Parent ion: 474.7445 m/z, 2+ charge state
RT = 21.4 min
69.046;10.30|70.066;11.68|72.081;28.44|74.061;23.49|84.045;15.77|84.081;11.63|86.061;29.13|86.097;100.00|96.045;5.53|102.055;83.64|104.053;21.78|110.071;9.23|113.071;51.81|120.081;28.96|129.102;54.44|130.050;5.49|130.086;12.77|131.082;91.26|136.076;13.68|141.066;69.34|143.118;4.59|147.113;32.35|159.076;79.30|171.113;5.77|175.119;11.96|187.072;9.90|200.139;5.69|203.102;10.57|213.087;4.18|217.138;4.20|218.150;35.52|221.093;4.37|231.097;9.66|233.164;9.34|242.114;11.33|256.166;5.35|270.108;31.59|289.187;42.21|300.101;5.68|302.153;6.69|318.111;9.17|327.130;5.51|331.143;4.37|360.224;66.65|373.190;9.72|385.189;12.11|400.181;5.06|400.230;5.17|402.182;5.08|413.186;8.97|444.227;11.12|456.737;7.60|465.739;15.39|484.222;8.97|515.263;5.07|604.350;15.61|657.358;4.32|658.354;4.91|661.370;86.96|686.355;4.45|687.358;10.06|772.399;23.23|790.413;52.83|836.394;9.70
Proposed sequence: GTEGMIAAAK
ID confidence: 0.99
PTMs: none | Mass error: -0.2 ppm | Explained intensity: 75% | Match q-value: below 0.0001 | Species: Paracoccus denitrificans | Residues whose order the peaks leave open: G1-T2, M5-I6
Assigned peaks:
69.046;10.30 (unassigned)|70.066;11.68 (unassigned)|72.081;28.44 (unassigned)|74.061;23.49 (T immonium)|84.045;15.77 (E-H2O immonium)|84.081;11.63 (K-NH3 immonium)|86.061;29.13 (unassigned)|86.097;100.00 (L/I immonium)|96.045;5.53 (unassigned)|102.055;83.64 (E immonium)|104.053;21.78 (M immonium)|110.071;9.23 (unassigned)|113.071;51.81 (unassigned)|120.081;28.96 (unassigned)|129.102;54.44 (y1-H2O)|130.050;5.49 (unassigned)|130.086;12.77 (y1-NH3)|131.082;91.26 (a2)|136.076;13.68 (unassigned)|141.066;69.34 (b2-H2O)|143.118;4.59 (unassigned)|147.113;32.35 (y1)|159.076;79.30 (b2)|171.113;5.77 (unassigned)|175.119;11.96 (unassigned)|187.072;9.90 (internal-EG)|200.139;5.69 (y2-H2O)|203.102;10.57 (internal-TE-CO)|213.087;4.18 (internal-TE-H2O)|217.138;4.20 (unassigned)|218.150;35.52 (y2)|221.093;4.37 (unassigned)|231.097;9.66 (internal-TE)|233.164;9.34 (unassigned)|242.114;11.33 (unassigned)|256.166;5.35 (internal-IAA)|270.108;31.59 (b3-H2O)|289.187;42.21 (y3)|300.101;5.68 (internal-EGM-H2O)|302.153;6.69 (internal-GMI)|318.111;9.17 (internal-EGM)|327.130;5.51 (b4-H2O)|331.143;4.37 (unassigned)|360.224;66.65 (y4)|373.190;9.72 (internal-GMIA)|385.189;12.11 (unassigned)|400.181;5.06 (unassigned)|400.230;5.17 (unassigned)|402.182;5.08 (unassigned)|413.186;8.97 (unassigned)|444.227;11.12 (unassigned)|456.737;7.60 (unassigned)|465.739;15.39 (precursor-H2O++)|484.222;8.97 (unassigned)|515.263;5.07 (unassigned)|604.350;15.61 (y6)|657.358;4.32 (unassigned)|658.354;4.91 (unassigned)|661.370;86.96 (y7)|686.355;4.45 (unassigned)|687.358;10.06 (unassigned)|772.399;23.23 (y8-H2O)|790.413;52.83 (y8)|836.394;9.70 (unassigned)

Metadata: Species of origin: Paracoccus denitrificans SD1. The sample: material: cells. Enzyme: trypsin. Acquisition: HCD on Orbitrap Exploris 480.